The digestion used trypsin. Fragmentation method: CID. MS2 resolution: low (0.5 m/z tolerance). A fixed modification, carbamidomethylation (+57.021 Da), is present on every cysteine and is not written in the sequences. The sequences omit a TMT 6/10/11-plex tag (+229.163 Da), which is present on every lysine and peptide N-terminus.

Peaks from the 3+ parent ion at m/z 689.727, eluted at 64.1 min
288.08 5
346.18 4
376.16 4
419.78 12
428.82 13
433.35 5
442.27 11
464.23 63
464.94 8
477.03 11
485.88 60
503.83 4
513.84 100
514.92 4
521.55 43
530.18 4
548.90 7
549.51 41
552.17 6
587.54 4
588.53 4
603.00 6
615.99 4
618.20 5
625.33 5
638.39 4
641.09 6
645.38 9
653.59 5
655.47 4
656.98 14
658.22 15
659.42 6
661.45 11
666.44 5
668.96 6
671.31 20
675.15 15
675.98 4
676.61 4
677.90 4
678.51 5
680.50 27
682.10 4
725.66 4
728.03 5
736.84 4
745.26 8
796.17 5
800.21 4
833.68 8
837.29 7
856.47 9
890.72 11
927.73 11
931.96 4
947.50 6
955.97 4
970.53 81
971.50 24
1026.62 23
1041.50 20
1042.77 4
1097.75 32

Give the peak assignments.
y2: 288.08
y4: 530.18
y5: 658.22
y6: 745.26
y8: 970.53
y8(2+): 485.88
y9: 1041.50
y9(2+): 521.55
y12(2+): 671.31
b2: 442.27
b6: 856.47
b7: 927.73
b7(2+): 464.23
b8: 1026.62
b8(2+): 513.84
b9: 1097.75
b9(2+): 549.51
b15(2+): 890.72
y5+i: 659.42
y8+i: 971.50

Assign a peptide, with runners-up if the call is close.
1. LVPTSEAVAPQSQELLR: 0.99

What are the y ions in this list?
y2, y4, y5, y6, y8, y9 and y12.

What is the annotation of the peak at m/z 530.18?
m/z 530.18 is due to y4, that is, the last 4 residues (ELLR), charge 1+.

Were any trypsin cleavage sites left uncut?
Zero missed sites.